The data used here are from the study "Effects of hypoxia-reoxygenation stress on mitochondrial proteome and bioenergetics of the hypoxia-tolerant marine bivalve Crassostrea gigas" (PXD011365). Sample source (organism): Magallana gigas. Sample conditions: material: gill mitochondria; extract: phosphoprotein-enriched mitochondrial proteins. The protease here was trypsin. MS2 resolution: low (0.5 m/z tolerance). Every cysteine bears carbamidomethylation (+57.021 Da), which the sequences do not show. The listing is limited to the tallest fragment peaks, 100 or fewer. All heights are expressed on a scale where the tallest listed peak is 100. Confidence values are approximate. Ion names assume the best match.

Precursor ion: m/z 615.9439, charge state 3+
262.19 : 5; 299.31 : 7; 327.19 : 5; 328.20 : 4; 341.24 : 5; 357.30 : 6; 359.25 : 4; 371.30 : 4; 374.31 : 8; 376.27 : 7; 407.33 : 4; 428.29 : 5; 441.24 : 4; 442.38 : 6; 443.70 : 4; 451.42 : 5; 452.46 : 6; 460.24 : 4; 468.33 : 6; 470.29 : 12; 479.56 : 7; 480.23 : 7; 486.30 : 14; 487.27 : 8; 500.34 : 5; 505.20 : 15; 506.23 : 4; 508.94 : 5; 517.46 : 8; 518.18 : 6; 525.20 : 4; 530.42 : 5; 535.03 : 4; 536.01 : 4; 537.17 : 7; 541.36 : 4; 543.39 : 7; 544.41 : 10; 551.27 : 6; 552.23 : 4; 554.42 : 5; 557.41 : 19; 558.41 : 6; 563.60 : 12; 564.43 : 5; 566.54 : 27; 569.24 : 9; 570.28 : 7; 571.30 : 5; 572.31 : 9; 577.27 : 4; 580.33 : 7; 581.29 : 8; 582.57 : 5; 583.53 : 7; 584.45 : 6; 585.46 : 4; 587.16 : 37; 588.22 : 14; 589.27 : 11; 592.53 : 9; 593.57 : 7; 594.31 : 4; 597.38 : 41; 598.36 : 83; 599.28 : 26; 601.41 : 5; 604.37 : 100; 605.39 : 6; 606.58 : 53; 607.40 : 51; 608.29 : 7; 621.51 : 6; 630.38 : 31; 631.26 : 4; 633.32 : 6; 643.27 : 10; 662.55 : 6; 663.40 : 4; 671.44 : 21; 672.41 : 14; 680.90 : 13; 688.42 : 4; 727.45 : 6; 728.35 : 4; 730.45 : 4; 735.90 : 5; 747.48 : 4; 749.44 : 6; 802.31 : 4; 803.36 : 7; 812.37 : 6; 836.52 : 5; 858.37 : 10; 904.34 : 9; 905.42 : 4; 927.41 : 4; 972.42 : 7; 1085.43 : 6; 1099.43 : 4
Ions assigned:
m/z 262.19: y2 +SR
m/z 376.27: y3 +N
m/z 505.20: y4 +E
m/z 633.32: y5 +Q
m/z 374.31: y6²⁺ +N
m/z 517.46: y9²⁺ +DGD
m/z 630.38: y11²⁺ +PQ
m/z 680.90: y12²⁺ +T
m/z 486.30: b5
m/z 587.16: b6 +T
m/z 812.37: b8 +PQ
m/z 927.41: b9 +D
m/z 1099.43: b11 +GD
m/z 671.44: b13²⁺ +NQ
m/z 569.24: b6-H2O
m/z 598.36: b12-H2O²⁺
m/z 506.23: y4 iso1
m/z 588.22: b6 iso1
Shortlist:
* TPSTVTPQDGDNQENSR, 99%
PTMs: none
Molecular formula: C72H116N24O33
Monoisotopic mass: 1844.8137 Da
Precursor mass error: -2.1 ppm
Intensity explained: 27%
Bond coverage: 9 of 16
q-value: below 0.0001
Residues whose order the peaks leave open: T1-V5, P7-Q8, G10-D11, S16-R17